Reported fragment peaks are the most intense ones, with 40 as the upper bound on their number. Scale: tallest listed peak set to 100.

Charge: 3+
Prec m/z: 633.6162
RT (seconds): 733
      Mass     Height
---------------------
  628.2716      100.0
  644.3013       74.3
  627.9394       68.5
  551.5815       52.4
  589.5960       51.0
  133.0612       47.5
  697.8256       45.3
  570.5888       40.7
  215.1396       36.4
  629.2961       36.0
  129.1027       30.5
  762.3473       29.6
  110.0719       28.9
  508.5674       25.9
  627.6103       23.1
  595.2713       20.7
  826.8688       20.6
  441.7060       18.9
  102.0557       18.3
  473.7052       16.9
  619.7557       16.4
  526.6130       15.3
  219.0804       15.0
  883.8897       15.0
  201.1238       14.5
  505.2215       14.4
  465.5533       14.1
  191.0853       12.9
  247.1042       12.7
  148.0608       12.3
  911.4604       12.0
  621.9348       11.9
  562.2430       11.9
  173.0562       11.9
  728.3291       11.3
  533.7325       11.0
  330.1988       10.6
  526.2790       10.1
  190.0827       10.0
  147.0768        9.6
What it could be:
1) DLGRSDAREGAEHEEGGN, very likely, 90%
Molecular formula: C73H115N27O33
Matched intensity: 57%
Bond coverage: 8 of 17
Source protein: Peptidyl-glycine alpha-amidating monooxygenase (Pam, P97467)
Location: 438-455
Taxon: Mus musculus
Residues whose order the peaks leave open: L2-D6, A7-E12
Fragment ions:
- 133.0612: y1
- 190.0827: y2
- 247.1042: y3
- 628.2716: y12++
- 595.2713: y17+++
- 644.3013: b6
- 629.2961: b12++
- 697.8256: b13++
- 762.3473: b14++
- 826.8688: b15++
- 883.8897: b17++
- 173.0562: y2-NH3
- 619.7557: y12-NH3++
- 201.1238: a2
- 627.6103: precursor-H2O+++
- 627.9394: precursor-NH3+++
- 102.0557: imm(E)
- 110.0719: imm(H)

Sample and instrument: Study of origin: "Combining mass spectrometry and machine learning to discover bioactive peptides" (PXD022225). Sample: Mus musculus. Experimental condition: material: brain; strain: C57BL/KS; genotype: Lepr db/+; health: lean control; time: age 15 weeks. Enzyme field: none; sample not digested. Fragmentation mode: HCD.